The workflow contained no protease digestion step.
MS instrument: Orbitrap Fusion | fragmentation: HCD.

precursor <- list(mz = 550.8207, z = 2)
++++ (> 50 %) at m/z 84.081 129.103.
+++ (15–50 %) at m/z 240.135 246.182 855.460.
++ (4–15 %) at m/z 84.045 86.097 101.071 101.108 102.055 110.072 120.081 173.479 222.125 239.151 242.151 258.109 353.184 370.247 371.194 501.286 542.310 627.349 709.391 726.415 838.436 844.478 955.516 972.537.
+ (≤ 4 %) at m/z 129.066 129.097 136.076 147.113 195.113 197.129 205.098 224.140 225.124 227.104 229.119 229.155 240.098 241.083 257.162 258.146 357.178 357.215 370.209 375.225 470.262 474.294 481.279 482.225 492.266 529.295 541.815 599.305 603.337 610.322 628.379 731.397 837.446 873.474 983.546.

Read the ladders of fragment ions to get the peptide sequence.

With m/z 550.8207 and charge 2+, the precursor has a neutral mass of 1099.627 Da.

y ions: C-terminus first, starting mass water plus a proton (19.018):
y2 246.182: +227.164 = a gap, perhaps K + V
y3 375.225: +129.043 = E
y4 474.294: +99.069 = V
y5 603.337: +129.043 = E
y6 731.397: +128.060 = Q
y7 844.478: +113.081 = L/I
y8 972.537: +128.059 = Q
Going from the last y ion to the whole peptide (MH+): 128.10 = K

Take a proton (1.007) as the start and read the b series from the N-terminus:
b2 257.162: +256.155 = a gap, perhaps K + Q
b3 370.247: +113.085 = L/I
b5 627.349: +257.102 = a gap, perhaps A + W, or E + Q
b6 726.415: +99.066 = V
b7 855.460: +129.045 = E
The whole peptide (MH+ - H2O) lies 227.16 above the last b ion, matching a gap, perhaps K + V

Putting the steps together: KQLQEVE[227.164]. This is not a full sequence. Mass does not tell L from I, so L stands for either.

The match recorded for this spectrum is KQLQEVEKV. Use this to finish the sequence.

KV accounts for the 227.164 gap (calc. 227.163).
Total: 1099.624 Da calculated, 1099.627 Da from the precursor.

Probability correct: 99%
Peak assignments:
84.045  imm(E-H2O)
84.081  imm(K-NH3)
86.097  imm(L/I)
101.071  imm(Q)
101.108  a1
102.055  imm(E)
229.155  y2-NH3
239.151  b2-H2O
240.135  b2-NH3
246.182  y2
257.162  b2
353.184  internal LQE-H2O
357.178  internal QEV
357.215  y3-H2O
370.209  internal QLQ
370.247  b3
371.194  internal LQE
375.225  y3
470.262  internal LQEV
474.294  y4
481.279  b4-NH3
541.815  parent-H2O++
542.310  parent-NH3++
603.337  y5
610.322  b5-NH3
627.349  b5
709.391  b6-NH3
726.415  b6
731.397  y6
837.446  b7-H2O
838.436  b7-NH3
844.478  y7
855.460  b7
955.516  y8-NH3
972.537  y8